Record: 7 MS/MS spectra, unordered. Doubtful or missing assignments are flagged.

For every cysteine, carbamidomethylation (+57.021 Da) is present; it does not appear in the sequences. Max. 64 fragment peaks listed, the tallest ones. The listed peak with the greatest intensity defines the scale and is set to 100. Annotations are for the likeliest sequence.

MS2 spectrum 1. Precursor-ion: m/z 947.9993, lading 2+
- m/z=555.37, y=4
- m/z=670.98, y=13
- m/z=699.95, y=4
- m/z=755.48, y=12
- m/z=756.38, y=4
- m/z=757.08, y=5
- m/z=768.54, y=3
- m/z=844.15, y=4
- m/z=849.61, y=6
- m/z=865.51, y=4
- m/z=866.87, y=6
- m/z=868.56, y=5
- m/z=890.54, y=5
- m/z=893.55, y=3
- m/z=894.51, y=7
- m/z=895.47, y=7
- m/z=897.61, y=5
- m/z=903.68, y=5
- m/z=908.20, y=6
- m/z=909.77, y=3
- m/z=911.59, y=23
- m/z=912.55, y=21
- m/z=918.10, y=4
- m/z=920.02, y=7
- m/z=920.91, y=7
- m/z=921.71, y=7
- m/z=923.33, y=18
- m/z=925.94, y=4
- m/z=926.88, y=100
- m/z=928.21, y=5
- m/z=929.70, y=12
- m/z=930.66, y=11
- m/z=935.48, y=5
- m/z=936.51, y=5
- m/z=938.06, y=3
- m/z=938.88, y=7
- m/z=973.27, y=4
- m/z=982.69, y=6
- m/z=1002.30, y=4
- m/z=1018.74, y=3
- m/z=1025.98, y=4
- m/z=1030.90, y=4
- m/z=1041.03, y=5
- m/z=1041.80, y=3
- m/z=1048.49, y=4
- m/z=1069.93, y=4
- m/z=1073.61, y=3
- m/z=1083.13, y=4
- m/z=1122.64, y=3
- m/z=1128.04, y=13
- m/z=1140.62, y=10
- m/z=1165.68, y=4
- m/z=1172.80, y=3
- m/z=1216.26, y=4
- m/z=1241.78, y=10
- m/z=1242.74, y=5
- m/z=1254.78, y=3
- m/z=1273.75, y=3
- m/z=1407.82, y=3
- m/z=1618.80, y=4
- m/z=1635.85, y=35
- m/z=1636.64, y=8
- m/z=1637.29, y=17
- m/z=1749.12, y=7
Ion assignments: y7 755.48; y8 911.59; y10 1128.04; y11 1241.78; y12²⁺ 670.98; y14²⁺ 757.08; b6 555.37; b8 768.54; b11 1140.62; b14 1407.82; b16 1635.85; b17 1749.12; y8-H2O 893.55; b11-H2O 1122.64; b16-NH3 1618.80; y7 M+1 756.38; y11 M+1 1242.74
Candidate: (-17.03)-QATVGDVNTDRPGLLDLK (very high)
Chemical formula: C81H135N23O29
Measured neutral mass: 1893.984 Da

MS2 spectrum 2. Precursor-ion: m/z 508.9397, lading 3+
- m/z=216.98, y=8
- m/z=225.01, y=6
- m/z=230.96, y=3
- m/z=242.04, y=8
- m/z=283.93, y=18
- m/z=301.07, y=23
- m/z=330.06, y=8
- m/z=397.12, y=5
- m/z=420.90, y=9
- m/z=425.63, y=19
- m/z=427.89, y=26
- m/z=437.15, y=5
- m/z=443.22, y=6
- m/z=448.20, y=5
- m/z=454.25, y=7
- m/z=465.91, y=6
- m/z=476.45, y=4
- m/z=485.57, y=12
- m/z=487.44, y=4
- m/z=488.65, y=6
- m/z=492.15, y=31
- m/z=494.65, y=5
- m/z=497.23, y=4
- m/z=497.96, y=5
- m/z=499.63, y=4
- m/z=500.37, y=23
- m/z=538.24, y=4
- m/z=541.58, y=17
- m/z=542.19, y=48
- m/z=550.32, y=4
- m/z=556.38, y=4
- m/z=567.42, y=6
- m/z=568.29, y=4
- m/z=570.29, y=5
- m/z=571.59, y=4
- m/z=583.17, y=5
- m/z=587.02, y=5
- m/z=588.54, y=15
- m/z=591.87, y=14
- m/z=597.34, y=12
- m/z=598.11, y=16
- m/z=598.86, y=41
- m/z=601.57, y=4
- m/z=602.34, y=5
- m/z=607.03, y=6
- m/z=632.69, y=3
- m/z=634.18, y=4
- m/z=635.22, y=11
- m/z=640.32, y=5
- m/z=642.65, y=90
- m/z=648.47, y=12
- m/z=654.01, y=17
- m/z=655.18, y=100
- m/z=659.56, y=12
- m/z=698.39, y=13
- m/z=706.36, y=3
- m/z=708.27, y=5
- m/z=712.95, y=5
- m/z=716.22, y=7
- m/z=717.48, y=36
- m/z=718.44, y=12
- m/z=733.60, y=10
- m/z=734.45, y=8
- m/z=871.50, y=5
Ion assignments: nothing assigned
Candidate: unknown
Measured neutral mass: 1523.797 Da

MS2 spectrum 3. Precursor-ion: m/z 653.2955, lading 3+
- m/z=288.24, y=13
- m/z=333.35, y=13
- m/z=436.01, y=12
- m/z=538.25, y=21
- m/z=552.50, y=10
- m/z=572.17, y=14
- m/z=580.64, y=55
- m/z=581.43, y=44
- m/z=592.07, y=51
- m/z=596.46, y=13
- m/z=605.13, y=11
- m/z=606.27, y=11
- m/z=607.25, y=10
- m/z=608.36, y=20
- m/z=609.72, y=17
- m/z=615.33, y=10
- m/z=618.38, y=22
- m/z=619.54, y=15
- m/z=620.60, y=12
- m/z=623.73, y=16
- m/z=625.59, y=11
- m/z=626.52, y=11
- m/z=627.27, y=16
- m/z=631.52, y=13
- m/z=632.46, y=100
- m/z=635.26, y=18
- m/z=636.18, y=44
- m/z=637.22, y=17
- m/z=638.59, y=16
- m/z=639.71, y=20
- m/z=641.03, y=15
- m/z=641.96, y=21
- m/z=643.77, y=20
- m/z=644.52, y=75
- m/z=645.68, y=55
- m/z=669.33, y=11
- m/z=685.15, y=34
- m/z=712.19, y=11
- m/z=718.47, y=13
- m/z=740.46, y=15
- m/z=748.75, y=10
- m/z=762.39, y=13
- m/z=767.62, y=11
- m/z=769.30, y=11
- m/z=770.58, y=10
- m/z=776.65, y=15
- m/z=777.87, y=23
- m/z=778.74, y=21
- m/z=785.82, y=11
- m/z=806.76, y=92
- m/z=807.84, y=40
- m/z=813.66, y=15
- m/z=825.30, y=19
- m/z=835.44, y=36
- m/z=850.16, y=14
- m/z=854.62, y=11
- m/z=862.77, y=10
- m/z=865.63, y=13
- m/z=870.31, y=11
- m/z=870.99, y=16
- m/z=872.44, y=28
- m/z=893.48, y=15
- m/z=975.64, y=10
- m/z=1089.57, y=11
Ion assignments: y3 333.35; y7 762.39; y10²⁺ 592.07; y11²⁺ 685.15; y12²⁺ 777.87; y13²⁺ 806.76; y14²⁺ 870.31; y14³⁺ 580.64; b13²⁺ 813.66; b5-H2O 572.17
Candidate: SMKGWWPCYADKDGTR (very high)
Chemical formula: C86H124N24O25S2
Measured neutral mass: 1956.865 Da

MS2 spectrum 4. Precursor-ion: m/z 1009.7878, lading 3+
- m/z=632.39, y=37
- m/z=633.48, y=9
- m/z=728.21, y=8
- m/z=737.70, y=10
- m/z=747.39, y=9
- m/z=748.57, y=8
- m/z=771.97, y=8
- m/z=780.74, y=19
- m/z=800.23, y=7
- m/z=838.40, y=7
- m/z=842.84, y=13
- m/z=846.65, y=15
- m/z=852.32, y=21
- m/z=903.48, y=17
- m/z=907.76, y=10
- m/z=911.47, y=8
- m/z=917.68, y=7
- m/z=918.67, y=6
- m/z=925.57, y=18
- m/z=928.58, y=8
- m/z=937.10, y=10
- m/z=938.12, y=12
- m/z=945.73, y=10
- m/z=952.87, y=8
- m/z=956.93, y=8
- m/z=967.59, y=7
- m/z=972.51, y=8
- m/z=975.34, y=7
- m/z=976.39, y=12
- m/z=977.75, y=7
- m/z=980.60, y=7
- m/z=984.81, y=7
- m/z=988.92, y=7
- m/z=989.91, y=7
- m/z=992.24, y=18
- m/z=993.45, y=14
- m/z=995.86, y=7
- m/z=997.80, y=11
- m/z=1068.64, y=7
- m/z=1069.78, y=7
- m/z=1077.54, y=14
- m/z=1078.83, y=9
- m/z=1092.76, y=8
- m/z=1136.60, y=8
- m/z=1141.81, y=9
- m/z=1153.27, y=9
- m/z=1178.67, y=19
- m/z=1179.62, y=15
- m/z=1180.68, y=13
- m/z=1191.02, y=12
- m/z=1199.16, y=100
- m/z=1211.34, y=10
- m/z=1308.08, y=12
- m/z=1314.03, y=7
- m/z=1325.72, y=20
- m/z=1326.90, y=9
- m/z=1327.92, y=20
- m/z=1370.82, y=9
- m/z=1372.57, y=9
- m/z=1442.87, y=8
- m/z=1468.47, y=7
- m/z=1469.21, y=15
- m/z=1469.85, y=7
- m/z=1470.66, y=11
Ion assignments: nothing assigned
Candidate: not identified
Measured neutral mass: 3026.342 Da

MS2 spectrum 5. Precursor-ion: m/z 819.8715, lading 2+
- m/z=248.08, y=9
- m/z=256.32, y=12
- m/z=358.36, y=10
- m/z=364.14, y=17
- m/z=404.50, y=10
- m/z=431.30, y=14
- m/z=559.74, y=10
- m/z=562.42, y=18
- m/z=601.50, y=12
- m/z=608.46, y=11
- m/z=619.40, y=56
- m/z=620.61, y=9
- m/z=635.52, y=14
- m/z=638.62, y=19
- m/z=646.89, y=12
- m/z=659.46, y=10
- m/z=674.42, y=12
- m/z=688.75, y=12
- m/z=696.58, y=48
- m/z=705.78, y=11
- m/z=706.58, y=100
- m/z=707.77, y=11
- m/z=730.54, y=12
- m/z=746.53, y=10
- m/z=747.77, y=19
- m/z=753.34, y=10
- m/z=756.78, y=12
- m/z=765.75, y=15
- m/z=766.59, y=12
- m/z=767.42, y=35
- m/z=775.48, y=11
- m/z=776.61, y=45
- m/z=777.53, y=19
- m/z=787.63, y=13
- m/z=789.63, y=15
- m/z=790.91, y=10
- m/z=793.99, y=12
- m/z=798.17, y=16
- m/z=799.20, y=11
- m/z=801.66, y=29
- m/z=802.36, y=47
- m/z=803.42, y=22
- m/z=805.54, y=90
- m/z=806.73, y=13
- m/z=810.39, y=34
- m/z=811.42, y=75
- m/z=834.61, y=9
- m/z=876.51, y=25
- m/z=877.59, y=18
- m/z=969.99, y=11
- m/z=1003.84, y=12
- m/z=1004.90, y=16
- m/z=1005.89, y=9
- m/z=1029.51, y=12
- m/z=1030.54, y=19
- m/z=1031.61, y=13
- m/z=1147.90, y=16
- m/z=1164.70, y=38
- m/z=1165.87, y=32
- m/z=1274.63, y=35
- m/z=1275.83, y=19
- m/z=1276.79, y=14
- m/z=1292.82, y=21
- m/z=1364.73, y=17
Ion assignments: y3 404.50; y5 562.42; y6 619.40; y7 805.54; y8 876.51; y10 1164.70; y11 1292.82; y11²⁺ 646.89; y12²⁺ 696.58; y13²⁺ 776.61; b2 248.08; b12 1364.73; y13-H2O²⁺ 767.42; parent-H2O²⁺ 810.39; y7 M+1 806.73; y8 M+1 877.59; y10 M+1 1165.87
Candidate: SCVQCQAWGTGEKK (very high)
Chemical formula: C67H107N21O23S2
Measured neutral mass: 1637.728 Da

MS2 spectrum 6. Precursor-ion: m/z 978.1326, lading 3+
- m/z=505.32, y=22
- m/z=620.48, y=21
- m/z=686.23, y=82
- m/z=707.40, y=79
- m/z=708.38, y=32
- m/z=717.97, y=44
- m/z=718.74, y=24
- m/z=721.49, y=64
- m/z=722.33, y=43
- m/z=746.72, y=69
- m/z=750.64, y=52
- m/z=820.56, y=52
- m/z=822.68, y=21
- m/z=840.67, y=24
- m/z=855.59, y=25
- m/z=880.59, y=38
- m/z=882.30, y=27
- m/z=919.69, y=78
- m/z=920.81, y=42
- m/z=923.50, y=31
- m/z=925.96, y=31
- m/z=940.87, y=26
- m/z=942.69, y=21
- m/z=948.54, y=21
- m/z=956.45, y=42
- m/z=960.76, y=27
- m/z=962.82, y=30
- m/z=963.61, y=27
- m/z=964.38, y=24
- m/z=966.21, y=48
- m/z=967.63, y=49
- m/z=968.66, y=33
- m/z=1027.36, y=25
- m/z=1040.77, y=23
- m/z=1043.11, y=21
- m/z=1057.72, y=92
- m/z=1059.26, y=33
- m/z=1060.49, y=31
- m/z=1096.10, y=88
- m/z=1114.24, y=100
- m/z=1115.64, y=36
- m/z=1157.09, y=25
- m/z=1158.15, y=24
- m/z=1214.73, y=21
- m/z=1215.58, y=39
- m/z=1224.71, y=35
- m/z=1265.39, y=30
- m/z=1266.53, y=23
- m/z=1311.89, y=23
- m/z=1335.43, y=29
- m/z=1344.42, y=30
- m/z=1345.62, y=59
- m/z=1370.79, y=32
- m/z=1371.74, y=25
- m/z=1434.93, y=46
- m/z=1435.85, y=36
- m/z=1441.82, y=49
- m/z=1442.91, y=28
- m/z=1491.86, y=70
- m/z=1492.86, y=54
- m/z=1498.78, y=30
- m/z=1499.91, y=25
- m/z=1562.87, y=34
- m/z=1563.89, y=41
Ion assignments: y4 505.32; y5 620.48; y6 707.40; y7 820.56; y8 967.63; y10 1224.71; y12 1434.93; y12²⁺ 717.97; y13 1491.86; y13²⁺ 746.72; y14 1562.87; y18²⁺ 1027.36; b8 880.59; b9 1040.77; b12 1370.79; b12²⁺ 686.23; b13 1441.82; b13²⁺ 721.49; b14 1498.78; b17²⁺ 919.69; b21²⁺ 1157.09; b22²⁺ 1214.73; b23²⁺ 1265.39; y6 M+1 708.38; y8 M+1 968.66; b12 M+1 1371.74; y12 M+1 1435.85; b13 M+1 1442.91; y13 M+1 1492.86; b14 M+1 1499.91; y14 M+1 1563.89
Candidate: KAIHMALDCCGIAGPLEQFISDTCPK (very high)
Chemical formula: C125H202N34O39S4
Measured neutral mass: 2931.376 Da

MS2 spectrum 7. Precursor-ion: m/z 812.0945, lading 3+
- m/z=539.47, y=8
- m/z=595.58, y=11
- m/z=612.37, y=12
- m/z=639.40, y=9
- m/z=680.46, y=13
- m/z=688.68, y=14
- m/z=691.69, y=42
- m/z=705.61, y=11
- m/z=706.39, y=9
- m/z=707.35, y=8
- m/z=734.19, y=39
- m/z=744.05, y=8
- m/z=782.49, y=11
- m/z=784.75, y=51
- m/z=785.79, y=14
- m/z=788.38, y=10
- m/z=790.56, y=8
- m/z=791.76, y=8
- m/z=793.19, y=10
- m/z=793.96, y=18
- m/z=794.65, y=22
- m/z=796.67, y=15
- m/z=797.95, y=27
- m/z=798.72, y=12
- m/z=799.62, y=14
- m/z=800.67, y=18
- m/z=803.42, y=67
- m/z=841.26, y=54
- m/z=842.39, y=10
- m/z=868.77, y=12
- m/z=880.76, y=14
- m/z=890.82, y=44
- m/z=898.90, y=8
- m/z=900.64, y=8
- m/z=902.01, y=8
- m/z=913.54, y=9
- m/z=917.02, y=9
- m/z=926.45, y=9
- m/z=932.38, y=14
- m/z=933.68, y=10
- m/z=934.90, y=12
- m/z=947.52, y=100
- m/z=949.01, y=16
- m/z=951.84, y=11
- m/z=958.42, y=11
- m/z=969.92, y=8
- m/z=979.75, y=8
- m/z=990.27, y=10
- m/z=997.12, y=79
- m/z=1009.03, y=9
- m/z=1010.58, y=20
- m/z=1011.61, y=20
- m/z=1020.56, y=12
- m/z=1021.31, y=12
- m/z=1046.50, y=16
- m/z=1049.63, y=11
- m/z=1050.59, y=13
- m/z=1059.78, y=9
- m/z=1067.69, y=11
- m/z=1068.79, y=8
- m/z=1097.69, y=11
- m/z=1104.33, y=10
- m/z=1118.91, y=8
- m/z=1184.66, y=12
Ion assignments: nothing assigned
Candidate: unknown
Measured neutral mass: 2433.262 Da

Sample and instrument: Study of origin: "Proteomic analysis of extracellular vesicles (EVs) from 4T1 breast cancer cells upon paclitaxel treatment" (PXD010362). Organism(s): Mus musculus. The experiment used LTQ Orbitrap Elite as its mass spectrometer. The fragment scans are low resolution (about ±0.5 m/z).